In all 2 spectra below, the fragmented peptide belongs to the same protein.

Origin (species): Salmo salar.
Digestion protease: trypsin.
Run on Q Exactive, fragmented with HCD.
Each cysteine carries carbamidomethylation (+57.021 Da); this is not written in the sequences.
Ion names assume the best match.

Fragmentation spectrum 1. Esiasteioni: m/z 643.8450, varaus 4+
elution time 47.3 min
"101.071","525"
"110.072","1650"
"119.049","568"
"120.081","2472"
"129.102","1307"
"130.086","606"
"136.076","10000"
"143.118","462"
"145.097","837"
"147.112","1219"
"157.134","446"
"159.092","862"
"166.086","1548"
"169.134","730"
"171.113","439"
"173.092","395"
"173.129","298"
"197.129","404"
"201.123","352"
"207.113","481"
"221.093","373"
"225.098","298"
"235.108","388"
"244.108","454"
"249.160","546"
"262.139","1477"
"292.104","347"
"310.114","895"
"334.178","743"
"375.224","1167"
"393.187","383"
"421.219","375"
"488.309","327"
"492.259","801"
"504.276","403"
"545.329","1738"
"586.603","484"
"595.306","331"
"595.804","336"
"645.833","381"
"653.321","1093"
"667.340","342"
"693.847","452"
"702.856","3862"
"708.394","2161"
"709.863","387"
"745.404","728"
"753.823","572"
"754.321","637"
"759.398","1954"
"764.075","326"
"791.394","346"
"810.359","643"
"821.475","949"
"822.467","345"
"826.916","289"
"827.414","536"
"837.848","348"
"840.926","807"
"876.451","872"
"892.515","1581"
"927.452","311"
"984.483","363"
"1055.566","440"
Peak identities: 147.112 y1 +K; 262.139 y2 +D; 375.224 y3 +L; 488.309 y4 +L; 545.329 y5 +G; 708.394 y6 +Y; 821.475 y7 +L; 892.515 y8 +A; 1055.566 y9 +Y; 197.129 b2 +VP; 421.219 b4 +SH; 492.259 b5 +A; 595.306 b11 2+; 645.833 b12 2+ +T; 702.856 b13 2+ +N; 759.398 b14 2+ +I; 840.926 b15 2+ +Y; 876.451 b16 2+ +A; 129.102 y1-H2O; 130.086 y1-NH3; 693.847 b13-H2O 2+; 169.134 a2; 143.118 int. AV-CO; 171.113 int. AV; 207.113 int. YA-CO; 221.093 int. YG; 225.098 int. SH; 235.108 int. YA; 334.178 int. LYG; 393.187 int. PSHA; 110.072 immonium H; 136.076 immonium Y; 595.804 b11 2+ iso1
Leading candidate: VPSHAVMVRPDTNIYALYGLLDK, probability 0.99

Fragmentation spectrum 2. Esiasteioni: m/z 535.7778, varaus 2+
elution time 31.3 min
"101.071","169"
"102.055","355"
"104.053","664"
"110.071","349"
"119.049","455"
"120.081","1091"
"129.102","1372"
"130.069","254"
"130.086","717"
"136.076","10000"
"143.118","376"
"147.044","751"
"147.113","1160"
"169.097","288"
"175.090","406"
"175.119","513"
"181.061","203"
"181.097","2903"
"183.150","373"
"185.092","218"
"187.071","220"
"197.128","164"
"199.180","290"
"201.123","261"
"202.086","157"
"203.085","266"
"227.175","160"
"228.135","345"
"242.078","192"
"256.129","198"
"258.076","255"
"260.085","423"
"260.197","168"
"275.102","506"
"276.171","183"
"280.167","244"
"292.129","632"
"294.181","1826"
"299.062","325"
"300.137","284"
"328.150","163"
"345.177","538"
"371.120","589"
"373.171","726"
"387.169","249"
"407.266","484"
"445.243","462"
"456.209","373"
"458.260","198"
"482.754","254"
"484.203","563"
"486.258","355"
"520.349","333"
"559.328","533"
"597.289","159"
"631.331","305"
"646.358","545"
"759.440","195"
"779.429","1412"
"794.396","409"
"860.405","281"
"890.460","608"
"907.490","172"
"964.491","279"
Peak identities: 147.113 y1 +K; 294.181 y2 +F; 407.266 y3 +I; 520.349 y4 +L; 779.429 y7 +GSD; 907.490 y8 +Q; 292.129 b2 +YQ; 129.102 y1-H2O; 130.086 y1-NH3; 276.171 y2-H2O; 890.460 y8-NH3; 445.243 y8-H2O 2+; 275.102 b2-NH3; 199.180 int. LI-CO; 227.175 int. LI; 373.171 int. GSDL; 101.071 immonium Q; 120.081 immonium F; 136.076 immonium Y
Leading candidate: YQGSDLIFK, probability 0.99

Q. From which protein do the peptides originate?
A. Serotransferrin (meltf, A0A1S3KL73).

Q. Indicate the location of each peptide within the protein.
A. VPSHAVMVRPDTNIYALYGLLDK (612-634), YQGSDLIFK (655-663).

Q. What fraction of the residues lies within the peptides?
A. Of 718 residues, they cover 32 (4%).